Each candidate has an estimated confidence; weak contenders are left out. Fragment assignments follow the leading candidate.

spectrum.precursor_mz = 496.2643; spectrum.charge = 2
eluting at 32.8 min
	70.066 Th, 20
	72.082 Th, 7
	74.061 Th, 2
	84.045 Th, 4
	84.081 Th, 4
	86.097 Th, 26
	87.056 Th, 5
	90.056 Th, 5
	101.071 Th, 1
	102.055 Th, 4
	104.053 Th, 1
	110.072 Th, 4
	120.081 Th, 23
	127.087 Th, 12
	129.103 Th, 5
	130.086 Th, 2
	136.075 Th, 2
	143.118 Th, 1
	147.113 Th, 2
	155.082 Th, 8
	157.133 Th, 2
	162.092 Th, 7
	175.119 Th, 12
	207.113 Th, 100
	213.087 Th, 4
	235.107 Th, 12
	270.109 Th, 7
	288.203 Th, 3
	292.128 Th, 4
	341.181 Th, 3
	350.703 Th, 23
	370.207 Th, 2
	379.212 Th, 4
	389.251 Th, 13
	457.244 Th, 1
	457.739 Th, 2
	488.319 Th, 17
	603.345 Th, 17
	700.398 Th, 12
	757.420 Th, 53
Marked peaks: 207.113 = a2, 757.420 = y7, 86.097 = imm(L/I), 350.703 = y6^2, 120.081 = imm(F), 70.066 = imm(P), 603.345 = y5, 488.319 = y4, 389.251 = y3, 235.107 = b2, 700.398 = y6, 175.119 = y1, 127.087 = int(GP-CO), 155.082 = int(GP), 270.109 = int(GPD), 72.082 = imm(V), 213.087 = int(PD), 379.212 = y7^2, 292.128 = b3, 288.203 = y2, 370.207 = y7-H2O^2, 74.061 = imm(T)
Proposed peptides: {"SFGPDVTLR": "almost certain, 99%"}
PTMs: none; Chemical formula: C44H70N12O14; Calculated mass: 990.5134 Da; Mass error: +0.6 ppm; From protein: Transporter, outer membrane receptor (OMR) family (MXAN_4365, Q1D485)

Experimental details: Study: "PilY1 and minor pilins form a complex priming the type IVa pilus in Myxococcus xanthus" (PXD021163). The sample was taken from Myxococcus xanthus DK 1622. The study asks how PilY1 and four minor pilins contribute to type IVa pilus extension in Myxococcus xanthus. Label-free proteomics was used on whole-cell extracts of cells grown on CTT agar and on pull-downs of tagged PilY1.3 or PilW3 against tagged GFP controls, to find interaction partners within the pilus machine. The sample: strain: DK1622 derivative. Proteins were proteolysed with trypsin. Recorded on Q Exactive.